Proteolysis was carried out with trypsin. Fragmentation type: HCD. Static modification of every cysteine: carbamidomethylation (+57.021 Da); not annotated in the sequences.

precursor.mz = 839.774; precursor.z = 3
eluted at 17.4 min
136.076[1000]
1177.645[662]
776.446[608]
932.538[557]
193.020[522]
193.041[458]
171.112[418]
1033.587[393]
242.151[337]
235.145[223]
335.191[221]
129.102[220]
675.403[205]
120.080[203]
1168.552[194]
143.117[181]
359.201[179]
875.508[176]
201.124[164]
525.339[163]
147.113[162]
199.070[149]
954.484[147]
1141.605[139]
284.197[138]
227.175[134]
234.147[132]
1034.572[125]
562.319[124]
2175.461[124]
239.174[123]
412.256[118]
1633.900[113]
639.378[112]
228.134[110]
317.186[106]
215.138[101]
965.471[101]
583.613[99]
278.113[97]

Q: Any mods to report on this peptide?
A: The answer is no.

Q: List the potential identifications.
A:
- AVLQLNEEGVDTAGSTGVTLNLTSK (confidence 0.99)

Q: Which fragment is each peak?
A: 129.102 (y1-18); 143.117 (a2); 147.113 (y1); 171.112 (b2); 201.124 (internal-VT); 215.138 (internal-TL); 228.134 (internal-LN); 234.147 (y2); 242.151 (internal-LQ); 284.197 (b3); 317.186 (y3-18); 335.191 (y3); 412.256 (b4); 525.339 (b5); 562.319 (y5); 639.378 (b6); 675.403 (y6); 776.446 (y7); 875.508 (y8); 932.538 (y9); 954.484 (b9); 1033.587 (y10); 1177.645 (y12)